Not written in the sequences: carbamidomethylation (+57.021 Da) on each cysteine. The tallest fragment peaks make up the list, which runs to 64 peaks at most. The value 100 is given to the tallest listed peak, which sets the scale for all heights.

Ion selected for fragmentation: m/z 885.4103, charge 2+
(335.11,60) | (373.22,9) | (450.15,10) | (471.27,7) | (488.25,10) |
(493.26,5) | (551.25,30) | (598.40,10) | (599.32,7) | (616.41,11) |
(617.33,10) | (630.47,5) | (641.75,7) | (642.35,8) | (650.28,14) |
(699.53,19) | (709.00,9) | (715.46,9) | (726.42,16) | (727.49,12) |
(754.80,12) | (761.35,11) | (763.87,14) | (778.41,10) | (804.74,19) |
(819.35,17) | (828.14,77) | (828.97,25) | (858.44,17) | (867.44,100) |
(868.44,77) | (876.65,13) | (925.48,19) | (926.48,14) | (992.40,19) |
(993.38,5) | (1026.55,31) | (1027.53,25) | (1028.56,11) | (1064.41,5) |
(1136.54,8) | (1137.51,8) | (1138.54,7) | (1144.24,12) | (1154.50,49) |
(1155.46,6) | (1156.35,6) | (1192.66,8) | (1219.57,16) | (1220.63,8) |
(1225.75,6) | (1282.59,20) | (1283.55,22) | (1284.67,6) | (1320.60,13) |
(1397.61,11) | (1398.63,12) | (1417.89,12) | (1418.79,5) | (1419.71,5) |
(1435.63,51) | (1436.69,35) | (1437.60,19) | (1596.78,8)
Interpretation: DKEDKQTFQVTDCR [99%]
Mods: only the fixed ones | Elemental formula: C72H116N22O28S | Monoisotopic mass: 1768.8050 Da | Precursor mass error: +0.6 ppm | Organism: Homo sapiens | Observed mass: 1768.806 Da
Fragment assignments:
(335.11,60) <y2> | (373.22,9) <b3> | (450.15,10) <y3> | (471.27,7) <b4-NH3> | (488.25,10) <b4> |
(493.26,5) <?> | (551.25,30) <y4> | (598.40,10) <b5-H2O> | (599.32,7) <?> | (616.41,11) <b5> |
(617.33,10) <?> | (630.47,5) <?> | (641.75,7) <y10^2> | (642.35,8) <?> | (650.28,14) <y5> |
(699.53,19) <y11^2> | (709.00,9) <?> | (715.46,9) <?> | (726.42,16) <b6-H2O> | (727.49,12) <?> |
(754.80,12) <y12-H2O^2> | (761.35,11) <y6-NH3> | (763.87,14) <y12^2> | (778.41,10) <y6> | (804.74,19) <?> |
(819.35,17) <?> | (828.14,77) <y13^2> | (828.97,25) <?> | (858.44,17) <?> | (867.44,100) <?> |
(868.44,77) <?> | (876.65,13) <p-H2O^2> | (925.48,19) <y7> | (926.48,14) <?> | (992.40,19) <b8> |
(993.38,5) <b8 iso1> | (1026.55,31) <y8> | (1027.53,25) <y8 iso1> | (1028.56,11) <?> | (1064.41,5) <?> |
(1136.54,8) <y9-H2O> | (1137.51,8) <y9-NH3> | (1138.54,7) <y9-NH3 iso1> | (1144.24,12) <?> | (1154.50,49) <y9> |
(1155.46,6) <y9 iso1> | (1156.35,6) <?> | (1192.66,8) <?> | (1219.57,16) <b10> | (1220.63,8) <b10 iso1> |
(1225.75,6) <?> | (1282.59,20) <y10> | (1283.55,22) <?> | (1284.67,6) <?> | (1320.60,13) <b11> |
(1397.61,11) <y11> | (1398.63,12) <y11 iso1> | (1417.89,12) <?> | (1418.79,5) <?> | (1419.71,5) <?> |
(1435.63,51) <b12> | (1436.69,35) <b12 iso1> | (1437.60,19) <?> | (1596.78,8) <?>

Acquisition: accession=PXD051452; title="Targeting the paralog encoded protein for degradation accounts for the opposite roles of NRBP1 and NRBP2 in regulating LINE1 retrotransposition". The sample comes from Homo sapiens. Sample details: strain: MCF-7; material: cells; extract: immunoprecipitate, in-gel trypsin digest. Enzyme used for proteolysis: trypsin. Fragment tolerance: 0.5 m/z.